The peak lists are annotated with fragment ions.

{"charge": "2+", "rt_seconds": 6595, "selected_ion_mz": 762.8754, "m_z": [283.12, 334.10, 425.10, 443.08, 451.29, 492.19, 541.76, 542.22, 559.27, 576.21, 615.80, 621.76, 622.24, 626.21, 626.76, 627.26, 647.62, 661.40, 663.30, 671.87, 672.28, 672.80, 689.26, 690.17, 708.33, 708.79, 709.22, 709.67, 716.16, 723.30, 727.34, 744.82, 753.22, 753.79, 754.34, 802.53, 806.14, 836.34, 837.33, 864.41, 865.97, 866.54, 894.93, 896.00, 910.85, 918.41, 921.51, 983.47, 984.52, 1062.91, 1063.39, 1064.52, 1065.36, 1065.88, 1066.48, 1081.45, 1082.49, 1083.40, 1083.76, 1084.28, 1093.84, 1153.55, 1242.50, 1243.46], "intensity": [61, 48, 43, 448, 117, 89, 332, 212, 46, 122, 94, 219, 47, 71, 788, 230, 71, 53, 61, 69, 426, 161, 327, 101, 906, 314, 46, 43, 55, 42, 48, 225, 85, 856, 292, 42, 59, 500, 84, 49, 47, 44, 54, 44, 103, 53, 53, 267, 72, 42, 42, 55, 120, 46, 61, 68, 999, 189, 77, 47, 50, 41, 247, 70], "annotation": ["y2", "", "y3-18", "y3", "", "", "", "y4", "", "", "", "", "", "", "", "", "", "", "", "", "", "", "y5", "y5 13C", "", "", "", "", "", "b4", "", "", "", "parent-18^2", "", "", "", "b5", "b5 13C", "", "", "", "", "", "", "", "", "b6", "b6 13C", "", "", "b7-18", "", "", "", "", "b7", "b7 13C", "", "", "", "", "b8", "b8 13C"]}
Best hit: [TMTpro]-TAMDIFVC[Carbamidomethyl]TY
Estimated confidence: 99%
PTMs: a TMTpro tag on the N-terminus and carbamidomethylation on C8
Formula: C62[13C]7H106N12[15N]2O20S2
Monoisotopic mass: 1523.7325 Da
Explained intensity: 42%
Backbone bonds with an ion: 5 of 9
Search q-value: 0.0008
Termini: one end was not made by the enzyme
Residues whose order the peaks leave open: T1-D4, T9-Y10

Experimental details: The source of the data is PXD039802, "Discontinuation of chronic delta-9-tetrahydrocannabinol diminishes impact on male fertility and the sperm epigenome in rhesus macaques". Derived from Macaca mulatta. Sample conditions: run type: fraction series; material: seminal fluid; mixed conditions: pre-THC, moderate THC, heavy THC and post-discontinuation samples plus pooled reference. Digested with trypsin. For these measurements the instrument was Orbitrap Fusion. Fragment masses are of low resolution, good to about 0.5 m/z.